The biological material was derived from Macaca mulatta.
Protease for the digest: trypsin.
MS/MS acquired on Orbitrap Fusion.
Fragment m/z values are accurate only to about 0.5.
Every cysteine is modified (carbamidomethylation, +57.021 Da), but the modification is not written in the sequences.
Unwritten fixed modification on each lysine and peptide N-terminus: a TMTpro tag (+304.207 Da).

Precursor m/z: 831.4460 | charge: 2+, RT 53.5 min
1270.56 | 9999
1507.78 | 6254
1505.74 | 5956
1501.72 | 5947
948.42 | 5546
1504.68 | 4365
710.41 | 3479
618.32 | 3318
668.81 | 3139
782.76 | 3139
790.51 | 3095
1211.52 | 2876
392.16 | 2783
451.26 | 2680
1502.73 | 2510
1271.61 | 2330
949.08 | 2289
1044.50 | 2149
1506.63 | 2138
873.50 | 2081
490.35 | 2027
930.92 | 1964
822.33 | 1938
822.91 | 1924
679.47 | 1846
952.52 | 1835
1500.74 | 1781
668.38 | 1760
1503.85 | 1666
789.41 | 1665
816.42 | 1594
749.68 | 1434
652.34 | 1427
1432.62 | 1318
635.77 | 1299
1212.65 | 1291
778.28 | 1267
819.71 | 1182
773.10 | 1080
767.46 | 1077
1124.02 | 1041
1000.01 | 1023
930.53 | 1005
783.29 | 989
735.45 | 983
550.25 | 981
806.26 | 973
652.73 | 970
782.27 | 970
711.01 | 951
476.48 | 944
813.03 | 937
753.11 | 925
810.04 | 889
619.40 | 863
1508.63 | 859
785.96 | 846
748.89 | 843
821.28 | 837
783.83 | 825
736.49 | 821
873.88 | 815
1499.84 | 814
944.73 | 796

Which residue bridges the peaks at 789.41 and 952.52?
gap=163.11; residue=tyrosine (Y); residue mass=163.06

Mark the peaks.
392.16 b1, 451.26 y1, 550.25 y2, 618.32 b3, 619.40 b3 13C, 635.77 y8(2+), 710.41 y3, 789.41 b5, 822.33 prec-18(2+), 873.50 y4, 952.52 b6, 1044.50 y6, 1211.52 b8, 1212.65 b8 13C, 1270.56 y8, 1271.61 y8 13C

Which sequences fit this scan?
#1 SPEGNYCVK - 0.99

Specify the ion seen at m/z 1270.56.
The peak at m/z 1270.56 comes from y8, that is, the last 8 residues (PEGNYCVK), charge 1+.

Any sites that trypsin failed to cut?
Zero missed sites.